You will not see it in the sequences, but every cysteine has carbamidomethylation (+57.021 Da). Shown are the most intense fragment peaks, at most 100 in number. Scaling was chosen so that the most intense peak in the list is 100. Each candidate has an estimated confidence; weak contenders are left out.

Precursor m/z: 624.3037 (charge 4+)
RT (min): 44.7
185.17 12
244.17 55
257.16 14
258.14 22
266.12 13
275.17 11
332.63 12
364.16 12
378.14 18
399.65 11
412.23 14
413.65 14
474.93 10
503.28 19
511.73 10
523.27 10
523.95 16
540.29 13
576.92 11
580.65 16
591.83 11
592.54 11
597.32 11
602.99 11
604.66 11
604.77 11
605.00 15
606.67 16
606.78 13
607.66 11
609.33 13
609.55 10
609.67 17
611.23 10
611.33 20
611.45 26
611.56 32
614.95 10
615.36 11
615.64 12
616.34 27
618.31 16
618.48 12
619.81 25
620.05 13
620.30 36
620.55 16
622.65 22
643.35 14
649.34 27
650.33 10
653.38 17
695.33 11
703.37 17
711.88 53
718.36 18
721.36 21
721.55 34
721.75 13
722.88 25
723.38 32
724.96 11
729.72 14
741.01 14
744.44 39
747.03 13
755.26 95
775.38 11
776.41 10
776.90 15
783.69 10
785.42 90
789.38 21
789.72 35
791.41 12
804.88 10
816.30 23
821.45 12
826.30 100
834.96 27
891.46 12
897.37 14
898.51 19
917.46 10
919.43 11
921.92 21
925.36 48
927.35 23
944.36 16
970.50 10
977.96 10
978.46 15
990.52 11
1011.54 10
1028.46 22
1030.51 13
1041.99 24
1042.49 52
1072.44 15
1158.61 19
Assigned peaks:
257.16 y2-H2O
258.14 y2-NH3
275.17 y2
378.14 b5++
412.23 y3
413.65 b6++
474.93 y11+++
523.27 y4-NH3
523.95 y12+++
540.29 y4
576.92 b13+++
580.65 y14+++
620.05 parent-NH3++++
620.30 parent-NH3++++ isotope
620.55 parent-NH3++++ 2nd isotope
643.35 y10++
653.38 y5
703.37 y11-NH3++
711.88 y11++
755.26 b5
776.41 y12-H2O++
776.90 y12-NH3++
785.42 y12++
826.30 b6
834.96 y13++
897.37 a7
925.36 b7
977.96 b15++
978.46 b15++ isotope
1041.99 b16++
1042.49 b16++ isotope
1072.44 b8
Interpretation: CRYCDAVFHERYALIQHQK
P(correct): 99%
Also possible: -
Chemical formula: C109H164N34O30S2
Calculated mass: 2493.1794 Da
Intensity explained: 43%
Bond coverage: 10 of 18
Precursor neutral mass: 2493.186 Da
Order not shown by the fragments: C1-D5, E10-A13, Q18-K19

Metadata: This one is from Homo sapiens. Conditions of this sample: strain: U2OS; treatment: hydroxyurea; time: 24 h; extract: His10-SUMO-2 conjugate purification (denaturing). The digesting enzyme was trypsin. MS2 fragmentation method: HCD.